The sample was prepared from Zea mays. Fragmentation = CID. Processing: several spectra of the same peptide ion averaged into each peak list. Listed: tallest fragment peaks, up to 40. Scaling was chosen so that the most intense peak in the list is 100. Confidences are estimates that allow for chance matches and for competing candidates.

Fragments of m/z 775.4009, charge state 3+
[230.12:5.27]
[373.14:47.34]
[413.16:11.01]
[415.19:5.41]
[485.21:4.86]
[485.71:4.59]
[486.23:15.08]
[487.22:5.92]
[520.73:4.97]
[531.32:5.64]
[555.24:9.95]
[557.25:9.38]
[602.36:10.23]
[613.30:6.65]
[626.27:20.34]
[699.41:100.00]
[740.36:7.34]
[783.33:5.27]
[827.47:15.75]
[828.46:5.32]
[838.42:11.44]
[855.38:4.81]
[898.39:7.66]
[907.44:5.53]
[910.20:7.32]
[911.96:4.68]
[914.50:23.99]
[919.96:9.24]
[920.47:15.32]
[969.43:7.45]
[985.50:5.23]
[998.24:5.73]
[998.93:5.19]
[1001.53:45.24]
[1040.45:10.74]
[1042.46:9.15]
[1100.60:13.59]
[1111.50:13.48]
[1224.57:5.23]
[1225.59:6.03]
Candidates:
  AWDLPEAN[Deamidated]AAALVSSQPASGIVR, 0.99
Modified residues: deamidation on N8
Formula: C102H162N28O34
Theoretical neutral mass: 2323.1808 Da
Order not fixed by the main ion series: A1-D3, P5-N8, S19-R23
Annotated peaks: a2 (230.12); b3 (373.14); PEAN[Deamidated] internal (413.16); WDL internal (415.19); b4 (486.23); b4 isotope (487.22); y5 (531.32); PEAN[Deamidated]AA internal (555.24); y6 (602.36); y7 (699.41); y8 (827.47); y8 isotope (828.46); b8 (898.39); y9 (914.50); y19²⁺ (919.96); y19²⁺ isotope (920.47); b9 (969.43); y10 (1001.53); b10 (1040.45); y11 (1100.60); b11 (1111.50); b12 (1224.57); b12 isotope (1225.59)